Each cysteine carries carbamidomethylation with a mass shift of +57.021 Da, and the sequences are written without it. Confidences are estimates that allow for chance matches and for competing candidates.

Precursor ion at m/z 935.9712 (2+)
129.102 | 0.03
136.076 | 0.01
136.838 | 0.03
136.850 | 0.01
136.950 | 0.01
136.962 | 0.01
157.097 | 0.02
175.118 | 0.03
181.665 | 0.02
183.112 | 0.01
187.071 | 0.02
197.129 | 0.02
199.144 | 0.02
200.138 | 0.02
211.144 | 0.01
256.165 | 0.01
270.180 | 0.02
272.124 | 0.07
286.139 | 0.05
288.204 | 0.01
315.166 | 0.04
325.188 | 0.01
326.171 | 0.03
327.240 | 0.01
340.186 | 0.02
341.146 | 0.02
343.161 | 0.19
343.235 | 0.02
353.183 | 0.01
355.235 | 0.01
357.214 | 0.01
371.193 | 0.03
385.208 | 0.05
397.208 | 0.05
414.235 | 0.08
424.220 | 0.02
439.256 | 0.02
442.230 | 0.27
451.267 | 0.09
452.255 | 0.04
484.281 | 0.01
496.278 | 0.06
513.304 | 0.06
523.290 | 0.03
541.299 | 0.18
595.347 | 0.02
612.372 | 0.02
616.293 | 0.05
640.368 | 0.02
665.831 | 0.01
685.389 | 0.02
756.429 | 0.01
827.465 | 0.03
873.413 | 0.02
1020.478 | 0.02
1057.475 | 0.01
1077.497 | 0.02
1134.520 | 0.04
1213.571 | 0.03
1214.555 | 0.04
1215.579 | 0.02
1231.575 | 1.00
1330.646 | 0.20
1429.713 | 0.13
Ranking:
- GVDAVVVPGGFSYGDYLR - near certain, 99%
Modified residues: none; Error: +0.9 ppm; Intensity explained: 83%; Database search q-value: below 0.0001; Protein's organism: Mycobacterium tuberculosis; Precursor neutral mass: 1869.928 Da; Residues the ladder does not order: G1-V2, S12-D15
Fragment matches: 1231.575 -> y11; 442.230 -> b5; 1330.646 -> y12; 343.161 -> b4; 541.299 -> b6; 1429.713 -> y13; 451.267 -> y3; 414.235 -> a5; 272.124 -> b3; 513.304 -> a6; 286.139 -> VDA internal; 385.208 -> VDAV internal; 616.293 -> y11 2+; 1134.520 -> y10; 1214.555 -> y11-NH3; 315.166 -> a4; 175.118 -> y1; 129.102 -> a2; 1213.571 -> y11-H2O; 523.290 -> b6-H2O; 640.368 -> b7; 1077.497 -> y9; 873.413 -> y7; 424.220 -> b5-H2O; 612.372 -> a7; 157.097 -> b2; 199.144 -> VV internal; 270.180 -> AVV internal; 1020.478 -> y8; 187.071 -> DA internal; 197.129 -> VP internal; 665.831 -> y12 2+; 136.076 -> immonium Y; 288.204 -> y2

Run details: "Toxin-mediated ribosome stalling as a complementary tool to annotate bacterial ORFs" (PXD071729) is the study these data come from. Sample organism: Mycobacterium tuberculosis H37Rv. Protease: trypsin. Acquisition was done on Orbitrap Eclipse.